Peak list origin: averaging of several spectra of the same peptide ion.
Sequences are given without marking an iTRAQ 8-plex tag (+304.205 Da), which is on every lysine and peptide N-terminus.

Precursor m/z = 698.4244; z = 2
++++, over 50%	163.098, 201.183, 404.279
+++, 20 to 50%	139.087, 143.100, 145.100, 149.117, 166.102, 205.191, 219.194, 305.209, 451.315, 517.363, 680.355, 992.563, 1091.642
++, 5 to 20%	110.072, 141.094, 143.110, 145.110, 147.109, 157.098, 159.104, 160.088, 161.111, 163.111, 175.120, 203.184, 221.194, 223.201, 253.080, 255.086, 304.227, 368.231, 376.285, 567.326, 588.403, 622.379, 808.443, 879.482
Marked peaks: y1+ +K (451.315); y3+ +GN (622.379); y5+ +GE (808.443); y6+ +A (879.482); y7+ +L (992.563); b1+ +V (404.279); b2+ +L (517.363); b3+ +A (588.403); a1+ (376.285); cleaved tag (305.209)
Peptide: VLAGEGNK (near certain)
Chemical formula: C47[13C]14H106N16[15N]2O18; Monoisotopic mass: 1394.8343 Da; Share of listed intensity explained: 33%; Protein match: Enolase (eno, P0A6P9); Protein positions: 259-266; Taxon: Escherichia coli

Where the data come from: The sample is from Escherichia coli. Fragmentation = HCD.